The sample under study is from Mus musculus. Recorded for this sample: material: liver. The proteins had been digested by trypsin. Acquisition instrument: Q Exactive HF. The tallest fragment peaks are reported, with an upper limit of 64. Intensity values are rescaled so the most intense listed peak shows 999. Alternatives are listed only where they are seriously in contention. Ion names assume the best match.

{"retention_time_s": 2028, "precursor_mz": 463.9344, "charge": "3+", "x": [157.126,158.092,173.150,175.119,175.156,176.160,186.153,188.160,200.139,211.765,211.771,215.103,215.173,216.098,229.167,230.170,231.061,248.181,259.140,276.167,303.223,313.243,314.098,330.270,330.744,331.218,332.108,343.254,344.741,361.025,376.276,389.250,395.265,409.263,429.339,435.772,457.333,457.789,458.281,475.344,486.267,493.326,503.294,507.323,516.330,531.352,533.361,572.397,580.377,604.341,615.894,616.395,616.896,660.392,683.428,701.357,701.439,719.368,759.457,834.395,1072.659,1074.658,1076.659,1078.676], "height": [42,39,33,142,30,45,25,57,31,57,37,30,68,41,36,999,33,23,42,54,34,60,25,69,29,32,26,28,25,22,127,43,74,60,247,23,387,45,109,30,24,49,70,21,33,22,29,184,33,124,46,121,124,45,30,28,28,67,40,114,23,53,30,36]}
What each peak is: 175.119 [y1 +R]; 276.167 [y2 +T]; 389.250 [y3 +I]; 503.294 [y4 +N]; 604.341 [y5 +T]; 719.368 [y6 +D]; 834.395 [y7 +D]; 457.333 [b2 +K[TMT6plex]V]; 158.092 [y1-NH3]; 259.140 [y2-NH3]; 486.267 [y4-NH3]; 701.357 [y6-H2O]; 330.270 [a1]; 429.339 [a2]; 314.098 [internal DDT-H2O]; 332.108 [internal DDT]; 230.170 [cleaved tag]
Match: K[TMT6plex]VVDDTNITR
Confidence: 0.95
Modifications: a TMT 6/10/11-plex tag on K1
Molecular formula: C56[13C]4H105N16[15N]O20
Mass error: -0.9 ppm
From protein: Keratin, type I cytoskeletal 18 (Krt18, P05784)
Residues: 180-189
Organism: Mus musculus
Order taken from the database: K1-V2